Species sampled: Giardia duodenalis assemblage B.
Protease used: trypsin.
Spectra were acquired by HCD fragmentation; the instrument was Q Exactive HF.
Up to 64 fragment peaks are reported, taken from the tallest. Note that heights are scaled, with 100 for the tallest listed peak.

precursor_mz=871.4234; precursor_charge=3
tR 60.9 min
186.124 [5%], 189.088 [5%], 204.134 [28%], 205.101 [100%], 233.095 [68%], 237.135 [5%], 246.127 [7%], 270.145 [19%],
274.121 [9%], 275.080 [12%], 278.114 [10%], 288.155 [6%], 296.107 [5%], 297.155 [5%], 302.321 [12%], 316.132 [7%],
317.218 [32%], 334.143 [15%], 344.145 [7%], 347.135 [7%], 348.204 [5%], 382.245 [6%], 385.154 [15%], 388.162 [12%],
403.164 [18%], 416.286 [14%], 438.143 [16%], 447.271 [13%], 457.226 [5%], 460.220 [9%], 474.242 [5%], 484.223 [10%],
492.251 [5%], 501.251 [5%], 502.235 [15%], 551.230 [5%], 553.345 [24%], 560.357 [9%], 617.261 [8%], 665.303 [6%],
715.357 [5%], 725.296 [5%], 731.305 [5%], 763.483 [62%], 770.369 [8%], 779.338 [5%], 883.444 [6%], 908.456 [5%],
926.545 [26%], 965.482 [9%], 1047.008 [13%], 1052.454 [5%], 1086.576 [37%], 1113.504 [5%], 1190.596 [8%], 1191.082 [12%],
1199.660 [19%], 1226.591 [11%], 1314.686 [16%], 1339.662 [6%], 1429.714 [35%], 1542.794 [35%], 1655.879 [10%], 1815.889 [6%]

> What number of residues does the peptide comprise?
22 residues in total.

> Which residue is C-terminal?
K = lysine.

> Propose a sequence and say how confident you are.
TMTSVYNC[Carbamidomethyl]ILDDIC[Carbamidomethyl]YPIHVIGK (confidence 0.99)

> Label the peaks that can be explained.
186.124  y2-18
189.088  internal TS
204.134  y2
205.101  a2
233.095  b2
237.135  internal HV
246.127  internal C[Carbamidomethyl]I-28
270.145  internal TSV-18
274.121  internal C[Carbamidomethyl]I
275.080  internal NC[Carbamidomethyl]
278.114  internal YN
288.155  internal TSV
316.132  b3-18
317.218  y3
334.143  b3
344.145  internal LDD
348.204  internal PIH
382.245  y7^2+
388.162  internal NC[Carbamidomethyl]I
403.164  b4-18
416.286  y4
438.143  internal YNC[Carbamidomethyl]
447.271  internal PIHV
457.226  internal ILDD
501.251  internal NC[Carbamidomethyl]IL
502.235  b5-18
551.230  internal YNC[Carbamidomethyl]I
553.345  y5
560.357  internal PIHVI
715.357  y12^2+
763.483  y7
779.338  b7-18
908.456  y15^2+
926.545  y8
965.482  y16^2+
1047.008  y17^2+
1052.454  b9-18
1086.576  y9
1190.596  y20^2+
1199.660  y10
1314.686  y11
1429.714  y12
1542.794  y13
1655.879  y14

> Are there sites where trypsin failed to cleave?
No missed sites.

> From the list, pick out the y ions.
y2, y3, y4, y5, y7, y8, y9, y10, y11, y12, y13, y14, y15, y16, y17 and y20.

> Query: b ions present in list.
b2 and b3.

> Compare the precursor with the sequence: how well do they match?
Calculated m/z: 871.4234; error: 0.0 ppm.